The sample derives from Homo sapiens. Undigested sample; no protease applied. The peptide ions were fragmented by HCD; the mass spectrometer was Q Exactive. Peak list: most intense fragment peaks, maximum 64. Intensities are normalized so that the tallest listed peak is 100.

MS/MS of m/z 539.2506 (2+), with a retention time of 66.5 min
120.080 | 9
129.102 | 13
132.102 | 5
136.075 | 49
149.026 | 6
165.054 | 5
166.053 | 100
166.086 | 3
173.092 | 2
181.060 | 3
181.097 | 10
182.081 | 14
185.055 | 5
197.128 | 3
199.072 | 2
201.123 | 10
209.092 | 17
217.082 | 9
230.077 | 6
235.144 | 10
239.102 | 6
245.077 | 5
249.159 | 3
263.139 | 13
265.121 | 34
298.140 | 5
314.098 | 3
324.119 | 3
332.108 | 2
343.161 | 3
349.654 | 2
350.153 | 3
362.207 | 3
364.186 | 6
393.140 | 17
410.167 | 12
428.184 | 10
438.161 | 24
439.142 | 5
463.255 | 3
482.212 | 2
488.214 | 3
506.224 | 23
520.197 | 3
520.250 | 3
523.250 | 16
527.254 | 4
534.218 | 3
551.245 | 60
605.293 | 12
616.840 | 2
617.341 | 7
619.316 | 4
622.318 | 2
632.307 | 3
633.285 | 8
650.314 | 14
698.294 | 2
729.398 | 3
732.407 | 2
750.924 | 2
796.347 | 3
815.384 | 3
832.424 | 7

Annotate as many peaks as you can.
166.053: y1+ +M(+15.99), 265.121: y2+ +V, 428.184: y3+ +Y, 527.254: y4+ +V, 209.092: b2+ +(-17.03)-QP, 324.119: b3+ +D, 438.161: b4+ +N, 551.245: b5+ +I, 650.314: b6+ +V, 201.123: y2-CH4SO+, 364.186: y3-CH4SO+, 463.255: y4-CH4SO+, 534.218: b5-NH3+, 632.307: b6-H2O+, 633.285: b6-NH3+, 796.347: b7-NH3+, 181.097: a2+, 410.167: a4+, 523.250: a5+, 622.318: a6+, 230.077: int. DN, 235.144: int. VY-CO, 263.139: int. VY, 343.161: int. DNI, 362.207: int. VYV, 136.075: Imm-Y

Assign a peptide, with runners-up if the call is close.
(-17.03)-QPDNIVYVM(+15.99)
Posterior probability: 99%